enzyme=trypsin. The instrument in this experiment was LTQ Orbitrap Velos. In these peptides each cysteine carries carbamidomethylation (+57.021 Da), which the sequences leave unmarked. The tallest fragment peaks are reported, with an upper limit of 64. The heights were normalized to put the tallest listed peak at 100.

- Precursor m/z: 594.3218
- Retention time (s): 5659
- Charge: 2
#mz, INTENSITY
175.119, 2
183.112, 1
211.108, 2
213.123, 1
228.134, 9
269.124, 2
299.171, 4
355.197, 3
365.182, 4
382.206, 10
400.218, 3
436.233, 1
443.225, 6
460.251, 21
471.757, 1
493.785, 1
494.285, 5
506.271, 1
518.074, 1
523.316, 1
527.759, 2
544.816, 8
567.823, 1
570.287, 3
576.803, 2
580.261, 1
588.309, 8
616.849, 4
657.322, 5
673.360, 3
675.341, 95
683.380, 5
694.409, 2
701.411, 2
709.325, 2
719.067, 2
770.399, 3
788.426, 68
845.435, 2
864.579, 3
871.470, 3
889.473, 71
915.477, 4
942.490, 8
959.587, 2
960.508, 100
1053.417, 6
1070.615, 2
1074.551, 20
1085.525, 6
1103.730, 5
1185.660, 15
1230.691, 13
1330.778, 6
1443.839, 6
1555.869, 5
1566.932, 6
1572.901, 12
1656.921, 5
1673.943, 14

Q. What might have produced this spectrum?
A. LNATISQPTSR (high, 99%)

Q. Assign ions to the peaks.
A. {"y1": 175.119, "b2-17": 211.108, "b2": 228.134, "b3": 299.171, "b4-18": 382.206, "b4": 400.218, "y8-18(2+)": 436.233, "y4-17": 443.225, "y4": 460.251, "y9-18(2+)": 471.757, "y5": 588.309, "y6": 675.341, "y7": 788.426, "y8": 889.473, "y9-18": 942.490, "y9": 960.508, "y10": 1074.551}